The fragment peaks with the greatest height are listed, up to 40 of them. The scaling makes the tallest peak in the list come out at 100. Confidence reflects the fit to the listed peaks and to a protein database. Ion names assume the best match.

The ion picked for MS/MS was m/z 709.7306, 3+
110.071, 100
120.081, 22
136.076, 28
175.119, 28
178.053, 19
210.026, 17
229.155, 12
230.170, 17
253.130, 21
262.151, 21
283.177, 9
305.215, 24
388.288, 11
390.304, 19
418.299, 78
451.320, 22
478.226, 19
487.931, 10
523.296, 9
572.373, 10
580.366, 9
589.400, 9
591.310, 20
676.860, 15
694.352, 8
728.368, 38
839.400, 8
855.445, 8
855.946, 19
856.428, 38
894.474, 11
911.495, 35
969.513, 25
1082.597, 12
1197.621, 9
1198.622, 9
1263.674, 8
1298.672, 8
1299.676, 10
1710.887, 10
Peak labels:
175.119	y1
262.151	y2
478.226	y4
591.310	y5
728.368	y6
856.428	y7
969.513	y8
1082.597	y9
1197.621	y10
1298.672	y11
523.296	b7²⁺
839.400	y7-NH3
110.071	Imm-H
305.215	tag ion
1198.622	y10 13C
1299.676	y11 13C
ID: IPGK[+304.2071]ETDLLQHLSESR
Probability: 99%
Error: +2.0 ppm
Backbone bonds with an ion: 10 of 15
Organism: Mus musculus
Stretches of unproven order: I1-E5, S13-E14

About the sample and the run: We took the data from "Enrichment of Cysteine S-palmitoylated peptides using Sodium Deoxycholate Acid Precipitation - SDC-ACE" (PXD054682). Organisms in this study: Acyrthosiphon pisum and Mus musculus. Recorded for this sample: material: tissue membrane protein fraction (pooled TMT mix of six tissues); tmt channels: kidney, heart, brain, liver, brown adipose tissue, white adipose tissue (2 replicates each), tissue mixture; extract: SDC-ACE enriched de-palmitoylated peptides; method: TMTpro labelling, high pH RP fractionation, Orbitrap Exploris 480, HCD; fraction: high pH fraction 05. Enzymatic digestion was performed using trypsin. Fragmented using HCD.